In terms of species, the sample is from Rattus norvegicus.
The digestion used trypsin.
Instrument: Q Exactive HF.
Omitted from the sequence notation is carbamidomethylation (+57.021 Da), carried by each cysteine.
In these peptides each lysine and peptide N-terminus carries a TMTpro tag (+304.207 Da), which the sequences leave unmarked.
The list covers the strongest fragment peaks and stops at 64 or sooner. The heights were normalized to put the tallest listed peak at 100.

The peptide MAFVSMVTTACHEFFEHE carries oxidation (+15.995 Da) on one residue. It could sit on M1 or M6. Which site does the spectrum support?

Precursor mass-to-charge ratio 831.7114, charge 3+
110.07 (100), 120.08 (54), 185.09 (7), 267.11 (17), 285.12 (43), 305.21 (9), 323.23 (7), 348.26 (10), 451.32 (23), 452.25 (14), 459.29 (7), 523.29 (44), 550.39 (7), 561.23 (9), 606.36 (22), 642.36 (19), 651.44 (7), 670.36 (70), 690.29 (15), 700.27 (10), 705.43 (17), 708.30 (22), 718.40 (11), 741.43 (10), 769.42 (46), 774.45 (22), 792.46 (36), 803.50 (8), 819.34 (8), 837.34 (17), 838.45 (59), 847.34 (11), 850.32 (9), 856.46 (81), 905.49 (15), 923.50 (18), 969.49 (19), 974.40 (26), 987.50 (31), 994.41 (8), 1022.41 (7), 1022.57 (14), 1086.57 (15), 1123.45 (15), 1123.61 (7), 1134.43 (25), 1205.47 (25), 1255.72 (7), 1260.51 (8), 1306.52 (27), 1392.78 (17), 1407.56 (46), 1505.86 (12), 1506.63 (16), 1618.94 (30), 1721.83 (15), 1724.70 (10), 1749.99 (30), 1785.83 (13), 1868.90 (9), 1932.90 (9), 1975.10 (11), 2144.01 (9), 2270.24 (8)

Evidence: b3 at 670.36, b4 at 769.42 and b5 at 856.46. Fits M1. Does not fit M6. The peptide is M[+15.9949]AFVSMVTTACHEFFEHE, with the modification on M1.

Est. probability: 99%
Labelled peaks:
- 285.12: y2
- 561.23: y4
- 708.30: y5
- 837.34: y6
- 974.40: y7
- 1134.43: y8
- 1205.47: y9
- 1306.52: y10
- 1407.56: y11
- 1506.63: y12
- 819.34: y13++
- 1724.70: y14
- 452.25: b1
- 523.29: b2
- 670.36: b3
- 769.42: b4
- 856.46: b5
- 987.50: b6
- 1086.57: b7
- 1785.83: b13
- 1932.90: b14
- 267.11: y2-H2O
- 690.29: y5-H2O
- 459.29: b2-CH4SO
- 606.36: b3-CH4SO
- 705.43: b4-CH4SO
- 792.46: b5-CH4SO
- 838.45: b5-H2O
- 923.50: b6-CH4SO
- 969.49: b6-H2O
- 1022.57: b7-CH4SO
- 1123.61: b8-CH4SO
- 1721.83: b13-CH4SO
- 1868.90: b14-CH4SO
- 642.36: a3
- 741.43: a4
- 110.07: Imm-H
- 120.08: Imm-F
- 305.21: cleaved tag